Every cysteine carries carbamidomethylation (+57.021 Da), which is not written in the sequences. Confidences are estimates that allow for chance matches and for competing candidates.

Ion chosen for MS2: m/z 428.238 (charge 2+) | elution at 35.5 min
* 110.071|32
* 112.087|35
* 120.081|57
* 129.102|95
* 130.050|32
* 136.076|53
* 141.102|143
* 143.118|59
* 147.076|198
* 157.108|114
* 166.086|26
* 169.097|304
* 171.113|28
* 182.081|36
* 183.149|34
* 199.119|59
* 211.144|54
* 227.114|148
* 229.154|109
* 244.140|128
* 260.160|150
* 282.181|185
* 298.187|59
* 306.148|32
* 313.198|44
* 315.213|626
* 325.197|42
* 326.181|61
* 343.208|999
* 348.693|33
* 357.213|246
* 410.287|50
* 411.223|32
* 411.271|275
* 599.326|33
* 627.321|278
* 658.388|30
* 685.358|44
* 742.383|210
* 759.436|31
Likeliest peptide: LGGRDAGPL, probability 99%
Modifications: none
Monoisotopic mass: 854.4610 Da
Backbone bonds with an ion: 4 of 8
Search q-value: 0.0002
Protein's organism: Homo sapiens
Observed mass: 854.461 Da
Order not shown by the fragments: G3-D5, A6-G7, P8-L9
Fragment assignments: 112.087 [immonium R-17], 143.118 [a2], 171.113 [b2], 211.144 [y2-18], 229.154 [y2], 357.213 [y4], 599.326 [a7], 627.321 [b7], 685.358 [y7], 742.383 [y8]

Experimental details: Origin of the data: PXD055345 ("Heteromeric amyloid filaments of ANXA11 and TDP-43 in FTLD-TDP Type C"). The sample comes from Homo sapiens. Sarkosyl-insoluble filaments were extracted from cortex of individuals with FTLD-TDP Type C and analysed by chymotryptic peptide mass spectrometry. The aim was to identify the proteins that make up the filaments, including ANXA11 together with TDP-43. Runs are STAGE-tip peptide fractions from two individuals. Experimental condition: material: prefrontal cortex, sarkosyl-insoluble filament extract; clinical group: FTLD-TDP type C; extract: sarkosyl-insoluble, chymotrypsin digest; fraction: 2. Proteins were digested with chymotrypsin. The measurements used Q Exactive Plus as the mass spectrometer and HCD for fragmentation.